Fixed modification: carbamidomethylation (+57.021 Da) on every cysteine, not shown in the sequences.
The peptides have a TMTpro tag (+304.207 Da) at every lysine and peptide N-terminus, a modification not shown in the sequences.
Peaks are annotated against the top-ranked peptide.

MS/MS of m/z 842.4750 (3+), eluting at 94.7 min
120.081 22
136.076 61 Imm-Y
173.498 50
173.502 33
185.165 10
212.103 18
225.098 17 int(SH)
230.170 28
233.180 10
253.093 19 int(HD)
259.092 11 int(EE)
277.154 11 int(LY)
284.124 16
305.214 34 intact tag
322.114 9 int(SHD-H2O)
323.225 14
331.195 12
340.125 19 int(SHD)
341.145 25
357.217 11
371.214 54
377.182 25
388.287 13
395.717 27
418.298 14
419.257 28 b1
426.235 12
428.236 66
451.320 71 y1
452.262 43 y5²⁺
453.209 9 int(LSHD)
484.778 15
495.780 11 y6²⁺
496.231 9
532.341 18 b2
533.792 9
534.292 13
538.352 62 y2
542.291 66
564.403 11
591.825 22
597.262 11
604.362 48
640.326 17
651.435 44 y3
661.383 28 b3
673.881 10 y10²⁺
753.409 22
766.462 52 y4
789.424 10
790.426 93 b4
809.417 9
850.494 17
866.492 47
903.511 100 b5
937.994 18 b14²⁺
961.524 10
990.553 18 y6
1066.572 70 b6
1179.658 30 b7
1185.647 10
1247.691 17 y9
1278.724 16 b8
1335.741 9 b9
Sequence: NLEELYLVGSLSHDISK
Probability: 99%
Elemental formula: C101[13C]14H187N23[15N]4O35 | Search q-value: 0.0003 | Protein match: Volume-regulated anion channel subunit LRRC8C (Lrrc8c, Q498T9) | Stretches of unproven order: S10-L11

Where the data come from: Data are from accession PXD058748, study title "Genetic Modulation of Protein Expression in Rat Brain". This one is from Rattus norvegicus. Whole brain lysed in urea, Lys-C and trypsin digestion, 11-plex or 16-plex TMT labelling, offline basic reversed-phase fractionation, acidic LC-MS/MS on Orbitrap Fusion. Proteins were proteolysed with trypsin. The instrument in this experiment was Orbitrap Fusion; ions were fragmented by HCD.